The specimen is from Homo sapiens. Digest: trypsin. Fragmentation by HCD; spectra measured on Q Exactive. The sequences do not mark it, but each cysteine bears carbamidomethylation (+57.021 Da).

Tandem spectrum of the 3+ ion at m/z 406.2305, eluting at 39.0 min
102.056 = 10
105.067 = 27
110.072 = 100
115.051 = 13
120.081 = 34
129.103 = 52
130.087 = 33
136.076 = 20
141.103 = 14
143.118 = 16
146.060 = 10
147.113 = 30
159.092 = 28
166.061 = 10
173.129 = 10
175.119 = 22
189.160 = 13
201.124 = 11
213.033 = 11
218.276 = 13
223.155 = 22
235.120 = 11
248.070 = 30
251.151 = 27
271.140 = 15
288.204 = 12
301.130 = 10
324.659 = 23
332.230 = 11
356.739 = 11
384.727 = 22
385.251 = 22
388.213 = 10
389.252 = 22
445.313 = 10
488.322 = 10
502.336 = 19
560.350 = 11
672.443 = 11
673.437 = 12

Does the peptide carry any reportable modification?
Yes, it has a diglycine remnant of ubiquitin on K9.

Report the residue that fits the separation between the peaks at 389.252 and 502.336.
Gap of 113.084 observed, consistent with residue mass 113.084 for leucine or isoleucine (L/I).

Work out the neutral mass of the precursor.
A neutral mass of 1215.670 Da follows from (m/z − 1.00728) × 3.

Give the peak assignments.
  147.113 y1
  389.252 y2
  502.336 y3
  672.443 y5
  385.251 y6^2
  248.070 b2
  129.103 y1-H2O
  130.087 y1-NH3

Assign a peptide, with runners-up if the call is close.
SCLSPGLIK[+114.0429]K
Match probability: 99%